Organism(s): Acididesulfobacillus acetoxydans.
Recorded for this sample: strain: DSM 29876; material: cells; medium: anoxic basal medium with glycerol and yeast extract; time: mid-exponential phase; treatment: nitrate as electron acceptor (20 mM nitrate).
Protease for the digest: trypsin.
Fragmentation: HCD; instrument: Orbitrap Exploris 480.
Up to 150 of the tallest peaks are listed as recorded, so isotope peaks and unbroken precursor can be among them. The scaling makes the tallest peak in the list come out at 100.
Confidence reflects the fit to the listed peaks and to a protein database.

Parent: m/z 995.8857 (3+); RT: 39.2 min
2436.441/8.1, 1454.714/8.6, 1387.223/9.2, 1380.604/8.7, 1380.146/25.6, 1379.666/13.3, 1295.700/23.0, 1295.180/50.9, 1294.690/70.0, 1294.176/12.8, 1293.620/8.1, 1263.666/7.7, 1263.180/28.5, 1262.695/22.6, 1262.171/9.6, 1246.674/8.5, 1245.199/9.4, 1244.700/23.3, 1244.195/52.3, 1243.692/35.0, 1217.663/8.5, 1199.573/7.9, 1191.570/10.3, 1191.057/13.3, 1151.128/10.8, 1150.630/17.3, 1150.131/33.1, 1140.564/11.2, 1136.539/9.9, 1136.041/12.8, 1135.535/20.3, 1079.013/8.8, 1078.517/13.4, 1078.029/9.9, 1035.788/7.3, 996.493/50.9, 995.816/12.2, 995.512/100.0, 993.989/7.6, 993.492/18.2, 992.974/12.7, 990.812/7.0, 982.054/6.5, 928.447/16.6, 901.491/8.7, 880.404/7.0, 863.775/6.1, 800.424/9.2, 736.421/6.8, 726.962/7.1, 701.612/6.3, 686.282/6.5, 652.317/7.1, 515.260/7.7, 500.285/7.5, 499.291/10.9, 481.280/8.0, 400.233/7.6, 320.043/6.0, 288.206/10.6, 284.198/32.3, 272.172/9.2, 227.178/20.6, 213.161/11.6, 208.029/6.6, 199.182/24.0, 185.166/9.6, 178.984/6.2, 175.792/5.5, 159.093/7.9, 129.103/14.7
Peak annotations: no ion series assigned
Proposed peptide: not identified
A peptide near this m/z would explain some peaks: IISSWQDGLEGTGWNSLFLNNHDQPR (3+), giving y2 272.17, y3 400.23, y4 515.26, y5 652.32, y7 880.40, y8 993.49, y12 1454.71